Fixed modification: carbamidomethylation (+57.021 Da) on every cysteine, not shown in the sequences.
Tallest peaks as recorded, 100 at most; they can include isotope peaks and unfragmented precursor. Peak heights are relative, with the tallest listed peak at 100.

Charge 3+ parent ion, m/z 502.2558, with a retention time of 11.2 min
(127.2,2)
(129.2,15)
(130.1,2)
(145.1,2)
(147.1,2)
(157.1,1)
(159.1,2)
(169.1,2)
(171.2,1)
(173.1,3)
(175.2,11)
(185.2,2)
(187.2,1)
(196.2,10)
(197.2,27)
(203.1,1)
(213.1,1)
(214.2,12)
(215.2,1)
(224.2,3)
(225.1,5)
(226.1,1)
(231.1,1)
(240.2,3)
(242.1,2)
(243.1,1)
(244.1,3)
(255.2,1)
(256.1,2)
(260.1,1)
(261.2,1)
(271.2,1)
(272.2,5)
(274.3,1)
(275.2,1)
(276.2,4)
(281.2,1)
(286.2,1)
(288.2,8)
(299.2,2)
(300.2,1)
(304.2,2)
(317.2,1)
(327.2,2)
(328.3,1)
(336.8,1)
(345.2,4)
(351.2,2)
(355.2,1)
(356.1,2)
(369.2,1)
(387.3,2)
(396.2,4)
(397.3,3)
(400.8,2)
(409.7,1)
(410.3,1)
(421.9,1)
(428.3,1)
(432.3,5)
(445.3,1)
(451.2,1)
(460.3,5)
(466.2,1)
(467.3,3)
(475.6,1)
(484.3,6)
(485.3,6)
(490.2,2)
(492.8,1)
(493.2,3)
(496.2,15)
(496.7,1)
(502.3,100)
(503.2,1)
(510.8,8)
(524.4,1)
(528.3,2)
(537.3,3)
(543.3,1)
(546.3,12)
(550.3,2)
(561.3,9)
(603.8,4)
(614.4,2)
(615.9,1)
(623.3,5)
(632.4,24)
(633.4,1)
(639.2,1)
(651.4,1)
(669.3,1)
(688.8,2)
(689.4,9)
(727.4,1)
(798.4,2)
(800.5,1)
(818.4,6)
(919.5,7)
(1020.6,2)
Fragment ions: 157.1 y1-H2O, 175.2 y1, 214.2 a2, 224.2 b2-H2O, 225.1 b2-NH3, 242.1 b2, 286.2 y2-H2O, 299.2 b3, 304.2 y2, 345.2 y5²⁺, 396.2 b4-H2O, 432.3 y3, 460.3 y7²⁺, 467.3 b5-H2O, 485.3 b5, 496.2 parent-H2O³⁺, 510.8 y8²⁺, 543.3 y4-H2O, 546.3 y9²⁺, 561.3 y4, 603.8 y10²⁺, 623.3 y11-H2O²⁺, 632.4 y11²⁺, 669.3 b7-H2O, 689.4 y5, 798.4 b8-H2O, 818.4 y6, 919.5 y7, 1020.6 y8
Top candidate: QIGDATTEKEKER
Conf.: firm
Modifications: none
Calculated monoisotopic mass: 1503.7529 Da
Precursor mass error: -4.9 ppm
Bonds covered: 11 of 12
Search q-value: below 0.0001
Precursor neutral mass: 1503.746 Da
Order not fixed by the main ion series: Q1-I2

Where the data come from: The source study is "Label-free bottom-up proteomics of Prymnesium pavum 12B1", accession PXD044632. The sample was obtained from Prymnesium parvum. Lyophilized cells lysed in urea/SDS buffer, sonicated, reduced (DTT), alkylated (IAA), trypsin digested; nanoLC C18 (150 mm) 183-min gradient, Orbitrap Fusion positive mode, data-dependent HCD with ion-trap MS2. Experimental condition: strain: 12B1; material: lyophilized cell pellet; extract: tryptic peptides (urea/SDS lysate). The peptides result from digestion with trypsin. Acquired on Orbitrap Fusion with HCD. MS2 resolution: low (0.5 m/z tolerance).